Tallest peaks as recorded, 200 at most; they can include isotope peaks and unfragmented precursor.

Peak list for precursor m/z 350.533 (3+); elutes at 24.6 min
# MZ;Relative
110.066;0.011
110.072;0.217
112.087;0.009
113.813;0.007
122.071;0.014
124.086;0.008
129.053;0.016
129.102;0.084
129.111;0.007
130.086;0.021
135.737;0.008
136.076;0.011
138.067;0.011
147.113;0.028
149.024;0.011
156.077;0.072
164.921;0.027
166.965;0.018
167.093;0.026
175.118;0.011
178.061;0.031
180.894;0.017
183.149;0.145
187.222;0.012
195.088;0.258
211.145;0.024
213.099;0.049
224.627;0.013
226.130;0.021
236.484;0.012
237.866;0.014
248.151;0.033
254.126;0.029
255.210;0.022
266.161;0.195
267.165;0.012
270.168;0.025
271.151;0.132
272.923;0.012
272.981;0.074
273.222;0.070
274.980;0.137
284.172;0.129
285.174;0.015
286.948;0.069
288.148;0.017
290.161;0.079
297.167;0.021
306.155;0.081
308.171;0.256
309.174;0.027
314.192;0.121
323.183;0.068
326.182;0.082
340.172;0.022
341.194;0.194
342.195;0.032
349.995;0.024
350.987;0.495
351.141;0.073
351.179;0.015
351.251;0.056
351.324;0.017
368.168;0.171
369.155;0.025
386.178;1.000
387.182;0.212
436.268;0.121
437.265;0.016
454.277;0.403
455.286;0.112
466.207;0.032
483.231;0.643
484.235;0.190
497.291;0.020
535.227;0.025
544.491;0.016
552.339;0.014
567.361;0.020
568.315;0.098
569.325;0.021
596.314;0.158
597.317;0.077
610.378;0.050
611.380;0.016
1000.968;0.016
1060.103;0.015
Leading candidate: RNDPIIGHK
Estimated confidence: 0.99
PTMs: none | Molecular formula: C45H76N16O13 | Bond coverage: 7 of 8
Fragment assignments: 386.178 b3, 483.231 b4, 454.277 y4, 195.088 internal-GH, 308.171 internal-IGH, 110.072 immonium H, 387.182 b3+i, 266.161 y2-H2O, 341.194 y3, 484.235 b4+i, 368.168 b3-H2O, 596.314 b5, 183.149 internal-PI-CO, 271.151 b2, 284.172 y2, 436.268 y4-H2O, 129.102 y1-H2O, 597.317 b5+i, 323.183 y3-H2O, 466.207 b4-NH3, 342.195 y3+i, 254.126 b2-NH3, 147.113 y1, 309.174 internal-IGH+i, 167.093 internal-GH-CO, 369.155 b3-NH3, 211.145 internal-PI, 130.086 y1-NH3, 567.361 y5, 285.174 y2+i, 267.165 y2-H2O+i, 112.087 immonium R-NH3

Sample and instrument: The specimen is from Homo sapiens. For digestion, trypsin was used. The fragmentation method was HCD.